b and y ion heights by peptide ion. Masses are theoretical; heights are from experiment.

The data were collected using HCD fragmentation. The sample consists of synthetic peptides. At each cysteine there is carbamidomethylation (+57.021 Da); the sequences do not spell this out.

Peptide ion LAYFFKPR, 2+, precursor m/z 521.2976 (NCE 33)
#1 (928.504 37%) y7
#2 (857.467 76%) y6
#3 (694.404 100%) y5
#4 (547.335 83%) y4
#5 (464.756 38%) y7 2+
#6 (429.237 57%) y6 2+
#7 (400.267 26%) y3
#8 (348.192 20%) b3
#9 (347.705 24%) y5 2+
#10 (272.172 22%) y2
#11 (185.128 26%) b2
#12 (175.119 44%) y1

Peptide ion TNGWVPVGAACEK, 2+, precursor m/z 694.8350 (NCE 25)
#1 (1173.572 7%) y11
#2 (1116.551 3%) y10
#3 (930.471 19%) y9
#4 (831.403 100%) y8
#5 (734.350 2%) y7
#6 (635.282 6%) y6
#7 (558.267 15%) b5
#8 (507.223 2%) y4
#9 (459.199 13%) b4
#10 (436.186 2%) y3
#11 (416.205 3%) y8 2+
#12 (273.119 7%) b3
#13 (216.098 6%) b2

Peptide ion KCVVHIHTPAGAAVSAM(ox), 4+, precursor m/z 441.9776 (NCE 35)
#1 (975.519 8%) b8
#2 (874.472 4%) b7
#3 (737.413 10%) b6
#4 (721.390 2%) b14 2+
#5 (671.856 26%) b13 2+
#6 (636.338 45%) b12 2+
#7 (624.329 6%) b5
#8 (600.819 29%) b11 2+
#9 (572.308 9%) b10 2+
#10 (536.790 3%) b9 2+
#11 (494.228 2%) y5
#12 (488.263 30%) b8 2+
#13 (487.270 5%) b4
#14 (448.240 3%) b13 3+
#15 (437.739 13%) b7 2+
#16 (423.191 2%) y4
#17 (400.882 3%) b11 3+
#18 (388.201 6%) b3
#19 (324.122 13%) y3
#20 (312.668 2%) b5 2+
#21 (289.133 3%) b2
#22 (237.090 25%) y2
#23 (166.053 100%) y1

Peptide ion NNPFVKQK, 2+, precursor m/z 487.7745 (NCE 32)
#1 (860.499 2%) y7
#2 (828.436 3%) b7
#3 (746.456 100%) y6
#4 (649.403 13%) y5
#5 (502.335 13%) y4
#6 (473.214 2%) b4
#7 (430.753 7%) y7 2+
#8 (403.266 16%) y3
#9 (373.732 34%) y6 2+
#10 (326.146 2%) b3
#11 (275.171 8%) y2
#12 (229.093 34%) b2
#13 (147.113 6%) y1